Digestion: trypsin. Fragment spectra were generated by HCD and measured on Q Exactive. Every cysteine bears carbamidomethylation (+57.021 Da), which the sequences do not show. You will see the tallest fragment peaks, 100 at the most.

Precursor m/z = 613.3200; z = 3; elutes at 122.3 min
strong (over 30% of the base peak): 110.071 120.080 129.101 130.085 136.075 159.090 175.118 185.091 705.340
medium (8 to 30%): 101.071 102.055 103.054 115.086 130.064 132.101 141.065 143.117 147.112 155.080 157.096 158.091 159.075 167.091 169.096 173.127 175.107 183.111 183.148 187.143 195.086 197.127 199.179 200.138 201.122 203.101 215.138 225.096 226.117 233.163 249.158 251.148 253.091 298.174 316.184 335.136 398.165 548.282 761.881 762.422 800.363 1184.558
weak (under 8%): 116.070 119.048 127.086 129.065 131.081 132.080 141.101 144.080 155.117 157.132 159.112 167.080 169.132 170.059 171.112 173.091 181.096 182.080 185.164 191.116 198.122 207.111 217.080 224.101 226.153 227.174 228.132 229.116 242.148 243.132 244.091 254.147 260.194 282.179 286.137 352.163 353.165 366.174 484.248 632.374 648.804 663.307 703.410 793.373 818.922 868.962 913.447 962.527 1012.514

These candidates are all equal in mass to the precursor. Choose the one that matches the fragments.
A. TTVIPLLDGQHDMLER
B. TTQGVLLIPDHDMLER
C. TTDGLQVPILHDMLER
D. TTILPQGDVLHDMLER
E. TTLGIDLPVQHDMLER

Answer D: TTILPQGDVLHDMLER. b and y ion matches: 6 for A, 6 for B, 7 for C, 11 for D and 8 for E.

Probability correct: 0.99
Assigned peaks:
101.071  Q immonium
102.055  E immonium
110.071  H immonium
158.091  y1-NH3
175.107  a2
175.118  y1
185.091  b2-H2O
203.101  b2
298.174  b3-H2O
316.184  b3
366.174  internal LHD
398.165  internal PQGD
548.282  y4
663.307  y5
705.340  y12++
761.881  y13++
800.363  y6
913.447  y7
1012.514  y8
1184.558  y10